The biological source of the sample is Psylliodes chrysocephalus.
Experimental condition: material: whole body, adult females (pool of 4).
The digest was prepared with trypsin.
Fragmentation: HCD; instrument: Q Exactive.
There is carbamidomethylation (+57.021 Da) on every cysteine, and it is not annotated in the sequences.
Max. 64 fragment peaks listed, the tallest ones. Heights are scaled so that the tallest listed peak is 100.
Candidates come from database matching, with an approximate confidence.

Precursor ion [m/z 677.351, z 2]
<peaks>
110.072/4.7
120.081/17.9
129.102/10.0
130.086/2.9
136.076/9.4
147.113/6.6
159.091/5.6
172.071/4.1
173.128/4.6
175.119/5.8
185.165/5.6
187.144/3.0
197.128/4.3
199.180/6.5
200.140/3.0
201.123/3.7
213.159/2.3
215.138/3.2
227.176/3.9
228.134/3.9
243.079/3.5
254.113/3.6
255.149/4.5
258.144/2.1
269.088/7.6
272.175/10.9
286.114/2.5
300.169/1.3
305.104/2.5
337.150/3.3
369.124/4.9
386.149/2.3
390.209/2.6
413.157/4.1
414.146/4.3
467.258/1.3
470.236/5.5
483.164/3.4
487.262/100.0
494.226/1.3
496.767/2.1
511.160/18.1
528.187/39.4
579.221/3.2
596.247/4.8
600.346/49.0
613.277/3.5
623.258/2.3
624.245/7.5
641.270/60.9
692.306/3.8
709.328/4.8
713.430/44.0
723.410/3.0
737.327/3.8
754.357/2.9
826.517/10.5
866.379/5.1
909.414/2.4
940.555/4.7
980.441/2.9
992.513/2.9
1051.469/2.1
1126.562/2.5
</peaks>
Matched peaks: 175.119 y1 | 390.209 y4 | 487.262 y5 | 600.346 y6 | 713.430 y7 | 826.517 y8 | 940.555 y9 | 243.079 b2 | 414.146 b4 | 528.187 b5 | 641.270 b6 | 754.357 b7 | 470.236 y5-17 | 511.160 b5-17 | 623.258 b6-18 | 624.245 b6-17 | 737.327 b7-17 | 386.149 a4 | 613.277 a6 | 172.071 int. GN | 199.180 int. LI-28 | 200.140 int. NL-28 | 227.176 int. LI | 228.134 int. NL | 286.114 int. GNN
Candidates:
* (pyro)-QMGNNLIIPGGTR (confidence 0.99)
Calculated mass: 1352.6871 Da; Explained intensity: 69%; Bonds covered: 8 of 12